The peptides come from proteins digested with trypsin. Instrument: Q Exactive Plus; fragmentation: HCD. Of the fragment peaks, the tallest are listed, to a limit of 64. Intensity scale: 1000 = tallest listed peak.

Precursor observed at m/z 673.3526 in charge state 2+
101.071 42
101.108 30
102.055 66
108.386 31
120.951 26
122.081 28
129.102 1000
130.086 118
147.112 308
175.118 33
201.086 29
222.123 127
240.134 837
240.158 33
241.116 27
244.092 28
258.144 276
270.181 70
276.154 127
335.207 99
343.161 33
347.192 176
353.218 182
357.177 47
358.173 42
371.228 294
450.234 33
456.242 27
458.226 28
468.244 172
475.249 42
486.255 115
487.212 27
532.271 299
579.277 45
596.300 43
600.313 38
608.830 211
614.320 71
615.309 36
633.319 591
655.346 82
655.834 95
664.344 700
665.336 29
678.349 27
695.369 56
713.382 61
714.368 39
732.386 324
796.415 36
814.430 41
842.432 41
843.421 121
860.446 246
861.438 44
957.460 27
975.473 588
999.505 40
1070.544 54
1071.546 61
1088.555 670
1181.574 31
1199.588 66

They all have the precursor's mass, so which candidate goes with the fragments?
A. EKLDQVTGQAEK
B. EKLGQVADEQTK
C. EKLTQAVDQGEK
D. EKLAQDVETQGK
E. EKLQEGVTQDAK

A, which is EKLDQVTGQAEK. Matched b and y ion counts: 19 for A, 7 for B, 9 for C, 7 for D and 7 for E.

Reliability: very high
Peak labels:
| m/z | ion |
|---|---|
| 147.11 | y1 |
| 276.15 | y2 |
| 347.19 | y3 |
| 475.25 | y4 |
| 532.27 | y5 |
| 633.32 | y6 |
| 732.39 | y7 |
| 860.45 | y8 |
| 975.47 | y9 |
| 1088.56 | y10 |
| 608.83 | y11^2+ |
| 258.14 | b2 |
| 371.23 | b3 |
| 486.26 | b4 |
| 713.38 | b6 |
| 814.43 | b7 |
| 999.51 | b9 |
| 1070.54 | b10 |
| 1199.59 | b11 |
| 129.10 | y1-H2O |
| 130.09 | y1-NH3 |
| 458.23 | y4-NH3 |
| 615.31 | y6-H2O |
| 842.43 | y8-H2O |
| 843.42 | y8-NH3 |
| 957.46 | y9-H2O |
| 600.31 | y11-NH3^2+ |
| 240.13 | b2-H2O |
| 241.12 | b2-NH3 |
| 353.22 | b3-H2O |
| 468.24 | b4-H2O |
| 596.30 | b5-H2O |
| 695.37 | b6-H2O |
| 796.42 | b7-H2O |
| 1181.57 | b11-H2O |
| 102.06 | a1 |
| 664.34 | precursor-H2O^2+ |
| 201.09 | internal AE |
| 244.09 | internal DQ |
| 343.16 | internal DQV |
| 357.18 | internal LDQ |
| 358.17 | internal TGQA |
| 456.24 | internal LDQV |
| 101.07 | Q immonium |
| 101.11 | K immonium |
| 1071.55 | b10 M+1 |